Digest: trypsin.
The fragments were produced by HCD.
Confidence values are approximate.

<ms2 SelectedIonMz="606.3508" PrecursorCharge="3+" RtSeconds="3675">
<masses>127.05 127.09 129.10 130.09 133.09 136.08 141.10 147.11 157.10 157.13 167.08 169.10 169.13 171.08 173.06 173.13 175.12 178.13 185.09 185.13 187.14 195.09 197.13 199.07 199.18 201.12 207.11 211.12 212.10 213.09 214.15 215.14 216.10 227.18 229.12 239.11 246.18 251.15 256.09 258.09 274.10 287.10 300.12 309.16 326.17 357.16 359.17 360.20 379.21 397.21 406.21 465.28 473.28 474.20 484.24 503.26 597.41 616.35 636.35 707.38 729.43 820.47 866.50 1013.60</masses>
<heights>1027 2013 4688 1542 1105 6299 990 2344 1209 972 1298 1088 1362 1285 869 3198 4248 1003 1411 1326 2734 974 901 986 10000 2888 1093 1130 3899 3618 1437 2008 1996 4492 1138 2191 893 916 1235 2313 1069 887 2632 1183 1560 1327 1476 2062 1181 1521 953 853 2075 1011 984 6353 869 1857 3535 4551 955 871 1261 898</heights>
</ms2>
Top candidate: ILSPDLAIQHILPC(+57.02)VK
Probability: 0.99
Alternatives: none
PTMs: carbamidomethylation on C14
Calculated mass: 1816.0281 Da
Precursor mass error: +1.4 ppm
Observed mass: 1816.031 Da
Residues the ladder does not order: S3-Q9
Peaks accounted for: y1-H2O+ at 129.10; y1-NH3+ at 130.09; y1+ at 147.11; a2+ at 199.18; b2+ at 227.18; y2+ at 246.18; internal SPD at 300.12; internal PDL at 326.17; internal PC(+57.02)V at 357.16; internal IQH at 379.21; internal PDLA at 397.21; y3+ at 406.21; y4+ at 503.26; y5+ at 616.35; y6+ at 729.43; y7+ at 866.50